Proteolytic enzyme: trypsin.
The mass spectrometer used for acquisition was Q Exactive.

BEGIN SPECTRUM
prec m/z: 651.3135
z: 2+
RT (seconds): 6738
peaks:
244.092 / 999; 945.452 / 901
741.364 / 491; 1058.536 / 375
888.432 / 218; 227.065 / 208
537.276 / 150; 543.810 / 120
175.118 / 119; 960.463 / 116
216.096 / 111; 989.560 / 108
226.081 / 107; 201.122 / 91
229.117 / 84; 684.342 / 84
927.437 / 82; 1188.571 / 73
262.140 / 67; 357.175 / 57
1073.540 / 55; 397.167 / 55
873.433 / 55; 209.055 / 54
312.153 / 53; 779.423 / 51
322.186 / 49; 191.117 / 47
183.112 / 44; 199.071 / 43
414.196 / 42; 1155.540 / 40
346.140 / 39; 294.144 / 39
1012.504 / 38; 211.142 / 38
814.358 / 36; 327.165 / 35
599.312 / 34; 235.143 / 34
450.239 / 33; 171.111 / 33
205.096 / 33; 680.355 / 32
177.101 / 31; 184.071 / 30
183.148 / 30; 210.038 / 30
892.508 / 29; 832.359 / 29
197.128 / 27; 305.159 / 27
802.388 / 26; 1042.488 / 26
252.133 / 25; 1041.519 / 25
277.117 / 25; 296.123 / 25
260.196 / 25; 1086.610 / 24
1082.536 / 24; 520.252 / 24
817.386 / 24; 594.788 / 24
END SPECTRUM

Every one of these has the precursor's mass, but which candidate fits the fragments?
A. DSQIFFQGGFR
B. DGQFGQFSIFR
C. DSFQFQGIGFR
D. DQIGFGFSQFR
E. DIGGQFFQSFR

Candidate D, DQIGFGFSQFR. How many b and y ions match? 2 for A, 2 for B, 2 for C, 12 for D and 5 for E.

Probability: 0.90
Peak annotations: 171.111 (internal-IG), 175.118 (y1), 177.101 (internal-GF-CO), 205.096 (internal-GF), 216.096 (a2), 226.081 (b2-H2O), 227.065 (b2-NH3), 244.092 (b2), 305.159 (y2-NH3), 322.186 (y2), 357.175 (b3), 397.167 (b4-NH3), 414.196 (b4), 450.239 (y3), 520.252 (y4-NH3), 537.276 (y4), 684.342 (y5), 741.364 (y6), 888.432 (y7), 927.437 (y8-H2O), 945.452 (y8), 1041.519 (y9-NH3), 1058.536 (y9)